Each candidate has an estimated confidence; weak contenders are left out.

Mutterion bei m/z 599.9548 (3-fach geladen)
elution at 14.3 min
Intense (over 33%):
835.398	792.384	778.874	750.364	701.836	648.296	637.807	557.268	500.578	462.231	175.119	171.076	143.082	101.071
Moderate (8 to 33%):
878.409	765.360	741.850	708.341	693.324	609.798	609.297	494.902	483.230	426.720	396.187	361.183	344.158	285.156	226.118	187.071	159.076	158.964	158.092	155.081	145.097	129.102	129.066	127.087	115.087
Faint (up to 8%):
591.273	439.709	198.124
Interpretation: GAP[Oxidation]GPQGP[Oxidation]RGDKGETGER [fair, 75%] or something unlisted [speculative, 25%]
Explained peaks: a2 at 101.071, internal-GP-CO at 127.087, b2 at 129.066, internal-P[Oxidation]G-CO at 143.082, internal-GP at 155.081, y1-NH3 at 158.092, internal-TG at 159.076, internal-P[Oxidation]G at 171.076, y1 at 175.119, internal-GE at 187.071, internal-PQ-CO at 198.124, internal-PQ at 226.118, y3-NH3 at 344.158, y3 at 361.183, b5 at 396.187, y4 at 462.231, y16 3+ at 557.268, y5 at 591.273, y11 2+ at 609.297, y11 2+ 13C at 609.798, y12 2+ at 637.807, y6 at 648.296, y13-NH3 2+ at 693.324, y13 2+ at 701.836, y14-NH3 2+ at 741.850, y14 2+ at 750.364, y15 2+ at 778.874, y16 2+ at 835.398

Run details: Organism: Homo sapiens. Sample details: material: Achilles tendon; extract: fascicle (laser capture). Proteins were subjected to digestion with trypsin. Run on Q Exactive.